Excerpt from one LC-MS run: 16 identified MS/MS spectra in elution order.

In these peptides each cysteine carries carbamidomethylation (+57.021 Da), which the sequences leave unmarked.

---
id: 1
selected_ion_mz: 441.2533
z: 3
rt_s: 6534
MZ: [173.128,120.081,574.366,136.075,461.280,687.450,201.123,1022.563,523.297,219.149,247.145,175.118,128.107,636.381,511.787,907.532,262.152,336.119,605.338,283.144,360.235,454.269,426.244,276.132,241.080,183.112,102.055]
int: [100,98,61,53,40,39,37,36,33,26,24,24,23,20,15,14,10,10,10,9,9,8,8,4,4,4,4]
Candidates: {"VTVDGYIITGKR": 0.99}
Bond coverage: 8 of 11
Assignments: 136.075 is imm(Y), 173.128 is a2, 175.118 is y1, 183.112 is b2-H2O, 201.123 is b2, 336.119 is DGY internal, 360.235 is y3, 454.269 is y8 2+, 461.280 is y4, 511.787 is y9 2+, 574.366 is y5, 687.450 is y6, 907.532 is y8, 1022.563 is y9

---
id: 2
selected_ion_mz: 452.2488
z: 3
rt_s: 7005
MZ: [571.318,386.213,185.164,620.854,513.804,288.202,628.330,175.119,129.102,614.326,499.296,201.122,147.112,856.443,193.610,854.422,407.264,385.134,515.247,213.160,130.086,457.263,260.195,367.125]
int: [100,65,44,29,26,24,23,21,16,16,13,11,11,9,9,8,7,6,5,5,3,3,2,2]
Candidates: {"DGDKVLIDIPNR": 0.99}
Bond coverage: 6 of 11
Assignments: 175.119 is y1, 193.610 is y3 2+, 386.213 is y3, 499.296 is y4, 515.247 is b5, 614.326 is y5, 628.330 is b6, 856.443 is b8

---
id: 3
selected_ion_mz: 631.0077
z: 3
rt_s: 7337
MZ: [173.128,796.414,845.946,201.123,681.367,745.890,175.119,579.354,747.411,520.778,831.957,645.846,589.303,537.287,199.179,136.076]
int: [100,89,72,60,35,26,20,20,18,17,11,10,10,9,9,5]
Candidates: {"SIVTEALHPGDRLPTER": 0.99}
Bond coverage: 8 of 16
Assignments: 173.128 is a2, 175.119 is y1, 201.123 is b2, 520.778 is y9 2+, 589.303 is y10 2+, 645.846 is y11 2+, 681.367 is y12 2+, 745.890 is y13 2+, 796.414 is y14 2+, 845.946 is y15 2+

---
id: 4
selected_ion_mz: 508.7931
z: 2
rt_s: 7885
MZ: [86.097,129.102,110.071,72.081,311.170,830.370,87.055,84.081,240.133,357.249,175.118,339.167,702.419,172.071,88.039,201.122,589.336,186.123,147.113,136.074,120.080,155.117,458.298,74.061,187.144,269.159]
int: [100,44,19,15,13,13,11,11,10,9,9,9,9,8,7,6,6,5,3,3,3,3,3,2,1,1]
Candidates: {"GGSLLMTPLK": 0.99}
Bond coverage: 5 of 9
Assignments: 74.061 is imm(T), 84.081 is imm(K-NH3), 86.097 is imm(L/I), 87.055 is a2, 129.102 is y1-H2O, 147.113 is y1, 201.122 is SL internal, 357.249 is y3, 458.298 is y4, 589.336 is y5, 702.419 is y6

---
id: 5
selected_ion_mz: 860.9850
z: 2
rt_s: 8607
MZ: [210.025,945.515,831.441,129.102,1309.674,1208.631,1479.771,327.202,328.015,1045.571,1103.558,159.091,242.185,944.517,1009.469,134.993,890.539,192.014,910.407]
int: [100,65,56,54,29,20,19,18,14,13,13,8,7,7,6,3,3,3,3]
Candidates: {"LKGLTYTLPMASAQVK": 0.90}
Bond coverage: 6 of 15
Assignments: 129.102 is y1-H2O, 242.185 is b2, 831.441 is y8, 890.539 is b8, 944.517 is y9, 1045.571 is y10, 1208.631 is y11, 1309.674 is y12, 1479.771 is y14

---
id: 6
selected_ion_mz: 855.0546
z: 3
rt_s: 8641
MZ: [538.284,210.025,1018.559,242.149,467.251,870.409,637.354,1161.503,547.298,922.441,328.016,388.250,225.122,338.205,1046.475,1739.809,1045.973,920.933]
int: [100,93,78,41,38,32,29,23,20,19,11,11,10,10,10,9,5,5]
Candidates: {"LQCASYTPFDKDQSPYDQPFR": 0.90}
Bond coverage: 6 of 20
Assignments: 225.122 is b2-NH3, 242.149 is b2, 547.298 is y4, 870.409 is y14 2+, 920.933 is y15 2+, 922.441 is y7, 1045.973 is y17 2+, 1046.475 is y17 2+ M+1, 1161.503 is y19 2+, 1739.809 is y14

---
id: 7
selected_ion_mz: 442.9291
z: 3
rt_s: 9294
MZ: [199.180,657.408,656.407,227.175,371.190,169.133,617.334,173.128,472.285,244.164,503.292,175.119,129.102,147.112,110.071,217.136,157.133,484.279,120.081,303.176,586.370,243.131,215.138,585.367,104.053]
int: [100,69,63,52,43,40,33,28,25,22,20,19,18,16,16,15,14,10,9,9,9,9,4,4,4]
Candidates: {"LEQILLNSLQR": 0.99}
Bond coverage: 7 of 10
Assignments: 175.119 is y1, 215.138 is a2, 243.131 is b2, 303.176 is y2, 371.190 is b3, 484.279 is b4, 503.292 is y4, 617.334 is y5

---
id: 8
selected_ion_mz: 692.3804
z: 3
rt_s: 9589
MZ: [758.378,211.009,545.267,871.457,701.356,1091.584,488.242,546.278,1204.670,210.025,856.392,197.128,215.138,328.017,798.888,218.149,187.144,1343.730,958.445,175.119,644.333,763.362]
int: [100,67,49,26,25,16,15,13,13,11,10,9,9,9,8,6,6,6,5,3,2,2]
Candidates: {"LTAGFNKPVYLLGGVGPSER": 0.99}
Bond coverage: 10 of 19
Assignments: 175.119 is y1, 187.144 is a2, 197.128 is b2-H2O, 215.138 is b2, 488.242 is y4, 545.267 is y5, 644.333 is y6, 701.356 is y7, 758.378 is y8, 871.457 is y9, 1091.584 is b10, 1204.670 is b11, 1343.730 is y13

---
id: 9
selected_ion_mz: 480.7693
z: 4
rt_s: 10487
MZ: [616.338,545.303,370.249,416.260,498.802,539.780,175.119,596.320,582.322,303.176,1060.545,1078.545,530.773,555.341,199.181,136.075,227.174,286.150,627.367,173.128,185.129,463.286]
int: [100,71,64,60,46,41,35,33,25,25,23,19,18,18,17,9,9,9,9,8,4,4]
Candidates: {"SKLDRYDLSILAELQR": 0.90}
Bond coverage: 7 of 15
Assignments: 136.075 is imm(Y), 175.119 is y1, 185.129 is LA internal, 199.181 is IL-CO internal, 227.174 is IL internal, 286.150 is y2-NH3, 303.176 is y2, 416.260 is y3, 530.773 is b9-H2O 2+, 539.780 is b9 2+, 545.303 is y4, 596.320 is b10 2+, 616.338 is y5, 1060.545 is b9-H2O, 1078.545 is b9

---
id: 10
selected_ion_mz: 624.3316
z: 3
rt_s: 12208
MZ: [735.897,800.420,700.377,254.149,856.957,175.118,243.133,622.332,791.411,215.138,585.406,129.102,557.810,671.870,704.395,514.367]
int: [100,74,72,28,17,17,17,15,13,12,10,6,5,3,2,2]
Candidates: {"GTLEAGVEAELVEELRR": 0.99}
Bond coverage: 8 of 16
Assignments: 175.118 is y1, 215.138 is TL internal, 243.133 is LE internal, 254.149 is b3-H2O, 557.810 is y9 2+, 622.332 is y10 2+, 671.870 is y11 2+, 700.377 is y12 2+, 735.897 is y13 2+, 791.411 is y14-H2O 2+, 800.420 is y14 2+, 856.957 is y15 2+

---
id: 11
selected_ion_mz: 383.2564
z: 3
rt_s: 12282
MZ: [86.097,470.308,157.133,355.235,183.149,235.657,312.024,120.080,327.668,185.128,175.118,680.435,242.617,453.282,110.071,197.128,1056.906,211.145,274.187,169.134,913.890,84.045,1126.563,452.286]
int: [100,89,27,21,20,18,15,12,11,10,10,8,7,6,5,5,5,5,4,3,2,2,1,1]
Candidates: {"AILGLPIPVVR": 0.99}
Bond coverage: 6 of 10
Assignments: 86.097 is imm(L/I), 157.133 is a2, 169.134 is PV-CO internal, 175.118 is y1, 183.149 is LP-CO internal, 185.128 is b2, 197.128 is PV internal, 211.145 is LP internal, 235.657 is y4 2+, 274.187 is y2, 355.235 is b4, 453.282 is y4-NH3, 470.308 is y4, 680.435 is y6

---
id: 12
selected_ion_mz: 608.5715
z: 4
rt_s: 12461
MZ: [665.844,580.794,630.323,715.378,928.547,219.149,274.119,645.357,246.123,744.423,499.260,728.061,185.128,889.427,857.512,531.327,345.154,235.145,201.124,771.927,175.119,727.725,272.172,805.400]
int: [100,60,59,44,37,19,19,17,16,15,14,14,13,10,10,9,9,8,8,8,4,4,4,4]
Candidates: {"ALLDSPYEIVAVYTQPDRPAGR": 0.90}
Bond coverage: 8 of 21
Assignments: 175.119 is y1, 185.128 is b2, 499.260 is y9 2+, 580.794 is y10 2+, 630.323 is y11 2+, 665.844 is y12 2+, 715.378 is y13 2+, 771.927 is y14 2+, 889.427 is b8

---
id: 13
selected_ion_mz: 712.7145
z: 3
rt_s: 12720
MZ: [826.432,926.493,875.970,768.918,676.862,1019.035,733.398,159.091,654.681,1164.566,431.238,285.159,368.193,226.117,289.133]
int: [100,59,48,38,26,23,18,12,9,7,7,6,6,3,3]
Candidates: {"VGQTVDAIYTEVLRVETSR": 0.90}
Bond coverage: 7 of 18
Assignments: 285.159 is b3, 368.193 is b4-H2O, 676.862 is y11 2+, 733.398 is y12 2+, 768.918 is y13 2+, 826.432 is y14 2+, 875.970 is y15 2+, 926.493 is y16 2+, 1019.035 is y18 2+

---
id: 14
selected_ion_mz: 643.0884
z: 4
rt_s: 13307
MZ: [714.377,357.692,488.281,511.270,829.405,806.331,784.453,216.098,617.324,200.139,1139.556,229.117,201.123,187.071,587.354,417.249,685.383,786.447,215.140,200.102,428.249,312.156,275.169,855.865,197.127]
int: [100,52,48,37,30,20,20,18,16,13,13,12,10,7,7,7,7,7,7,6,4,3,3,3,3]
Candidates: {"TNLDKLVIDLETNGTLDPEEAIR": 0.90}
Bond coverage: 7 of 22
Assignments: 197.127 is TL-H2O internal, 201.123 is LD-CO internal, 215.140 is TL internal, 216.098 is b2, 229.117 is LD internal, 312.156 is b3-NH3, 357.692 is y6 2+, 488.281 is y4, 617.324 is y5, 685.383 is b6, 714.377 is y6, 784.453 is b7, 829.405 is y7

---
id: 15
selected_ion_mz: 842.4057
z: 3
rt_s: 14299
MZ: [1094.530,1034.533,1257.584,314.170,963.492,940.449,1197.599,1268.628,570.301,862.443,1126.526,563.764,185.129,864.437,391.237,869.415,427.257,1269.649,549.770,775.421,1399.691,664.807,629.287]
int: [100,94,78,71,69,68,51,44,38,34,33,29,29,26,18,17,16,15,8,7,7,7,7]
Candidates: {"AGRDGLPSDAWMAYGLQDMVMLK": 0.90}
Bond coverage: 9 of 22
Assignments: 391.237 is y3, 563.764 is b11 2+, 570.301 is b6, 629.287 is b12 2+, 664.807 is b13 2+, 864.437 is y7, 869.415 is b9, 940.449 is b10, 1034.533 is y9, 1126.526 is b11, 1197.599 is y10, 1257.584 is b12, 1268.628 is y11, 1399.691 is y12

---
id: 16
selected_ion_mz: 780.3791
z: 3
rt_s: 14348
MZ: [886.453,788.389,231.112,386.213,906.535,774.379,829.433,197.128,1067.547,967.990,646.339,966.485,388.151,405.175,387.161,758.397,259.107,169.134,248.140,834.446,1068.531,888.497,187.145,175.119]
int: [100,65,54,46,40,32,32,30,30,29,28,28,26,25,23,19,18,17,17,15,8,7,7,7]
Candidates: {"QFEYPVFFDVTHALQMPGGR": 0.90}
Bond coverage: 9 of 19
Assignments: 169.134 is PV-CO internal, 175.119 is y1, 197.128 is PV internal, 248.140 is a2, 259.107 is b2-NH3, 386.213 is y4, 387.161 is b3-H2O, 388.151 is b3-NH3, 405.175 is b3, 758.397 is y7, 774.379 is parent-H2O 3+, 788.389 is y14 2+, 829.433 is y8, 886.453 is y16 2+, 966.485 is y9, 967.990 is y17 2+, 1067.547 is y10

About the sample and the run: The sample derives from Pseudomonas putida KT2440. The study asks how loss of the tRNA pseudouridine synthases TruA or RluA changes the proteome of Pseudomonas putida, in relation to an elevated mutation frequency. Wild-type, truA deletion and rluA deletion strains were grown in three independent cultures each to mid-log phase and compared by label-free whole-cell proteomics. Recorded for this sample: strain: PaW85 (KT2440 isogenic); material: whole cells; genotype: wild type; medium: M9 glucose + casamino acids; time: mid-log phase. Digestion of the proteins employed trypsin. The peptides were measured on LTQ Orbitrap XL.